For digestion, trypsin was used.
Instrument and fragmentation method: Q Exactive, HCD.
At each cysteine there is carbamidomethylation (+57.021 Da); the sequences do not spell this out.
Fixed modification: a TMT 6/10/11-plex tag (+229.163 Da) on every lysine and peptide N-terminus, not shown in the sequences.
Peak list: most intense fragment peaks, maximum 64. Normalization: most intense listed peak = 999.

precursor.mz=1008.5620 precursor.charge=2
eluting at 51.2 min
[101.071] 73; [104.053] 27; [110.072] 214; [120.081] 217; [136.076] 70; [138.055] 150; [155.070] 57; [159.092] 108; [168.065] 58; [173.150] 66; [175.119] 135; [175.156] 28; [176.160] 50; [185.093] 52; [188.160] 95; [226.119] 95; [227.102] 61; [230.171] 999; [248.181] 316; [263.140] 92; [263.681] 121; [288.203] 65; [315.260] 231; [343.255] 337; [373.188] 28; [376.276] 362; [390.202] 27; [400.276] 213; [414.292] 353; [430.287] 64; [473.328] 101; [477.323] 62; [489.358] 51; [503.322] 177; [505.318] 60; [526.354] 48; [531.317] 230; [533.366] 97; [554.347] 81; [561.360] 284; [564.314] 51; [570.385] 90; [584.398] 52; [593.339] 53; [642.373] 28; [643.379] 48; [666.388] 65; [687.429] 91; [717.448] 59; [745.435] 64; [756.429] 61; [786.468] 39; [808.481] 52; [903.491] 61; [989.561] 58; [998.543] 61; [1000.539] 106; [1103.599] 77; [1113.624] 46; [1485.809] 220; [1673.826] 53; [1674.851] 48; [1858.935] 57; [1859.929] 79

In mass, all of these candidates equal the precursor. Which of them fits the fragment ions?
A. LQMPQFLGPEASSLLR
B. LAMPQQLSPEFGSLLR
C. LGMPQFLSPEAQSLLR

It is C, LGMPQFLSPEAQSLLR. Matched b and y fragment ions: 3 for A, 5 for B and 10 for C.

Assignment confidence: 99%
Fragment assignments:
175.119: y1+ +R
288.203: y2+ +L
1000.539: y9+
1113.624: y10+ +L
1485.809: y13+ +PQF
343.255: b1+ +L
400.276: b2+ +G
531.317: b3+ +M
756.429: b5+ +PQ
903.491: b6+ +F
315.260: a1+
503.322: a3+
373.188: int. PQF
101.071: imm Q
104.053: imm M
120.081: imm F
230.171: tag ion